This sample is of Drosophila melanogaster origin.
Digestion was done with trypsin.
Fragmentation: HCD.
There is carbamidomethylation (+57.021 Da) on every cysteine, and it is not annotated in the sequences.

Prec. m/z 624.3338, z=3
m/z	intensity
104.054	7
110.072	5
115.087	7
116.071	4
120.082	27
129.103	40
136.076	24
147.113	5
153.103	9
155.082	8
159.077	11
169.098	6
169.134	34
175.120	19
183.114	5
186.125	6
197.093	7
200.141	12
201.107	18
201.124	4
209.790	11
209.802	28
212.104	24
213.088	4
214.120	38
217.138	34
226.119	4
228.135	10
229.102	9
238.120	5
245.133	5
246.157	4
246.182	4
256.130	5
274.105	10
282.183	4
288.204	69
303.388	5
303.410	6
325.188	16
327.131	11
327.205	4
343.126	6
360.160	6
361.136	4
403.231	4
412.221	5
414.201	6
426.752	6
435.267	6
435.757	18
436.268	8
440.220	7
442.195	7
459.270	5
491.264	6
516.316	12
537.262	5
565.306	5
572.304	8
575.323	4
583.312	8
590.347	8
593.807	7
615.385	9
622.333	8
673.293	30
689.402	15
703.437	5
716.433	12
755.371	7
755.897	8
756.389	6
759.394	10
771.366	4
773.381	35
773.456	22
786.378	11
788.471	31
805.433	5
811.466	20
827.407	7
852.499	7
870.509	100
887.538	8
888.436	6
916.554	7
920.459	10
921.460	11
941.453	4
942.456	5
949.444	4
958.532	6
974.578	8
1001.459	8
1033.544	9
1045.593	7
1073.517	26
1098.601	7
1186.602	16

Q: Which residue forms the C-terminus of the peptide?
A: It is arginine (R).

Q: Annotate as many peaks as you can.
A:
175.12	y1
288.20	y2
403.23	y3
516.32	y4
615.39	y5
716.43	y6
773.46	y7
870.51	y8
435.76	y8^2
1098.60	y10
773.38	b8
852.50	y8-H2O
426.75	y8-H2O^2
755.37	b8-H2O
226.12	internal GAP
228.14	internal VGA
238.12	internal PGT-H2O
256.13	internal PGT
325.19	internal VGAP
583.31	internal PGTVID
104.05	imm(M)

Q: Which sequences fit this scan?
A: SNKSEVGAPMPGTVIDIR, near certain, 99%

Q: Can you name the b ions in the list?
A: b8.

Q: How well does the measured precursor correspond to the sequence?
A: Referenced to the computed m/z of 624.3279, the error is +9.5 ppm.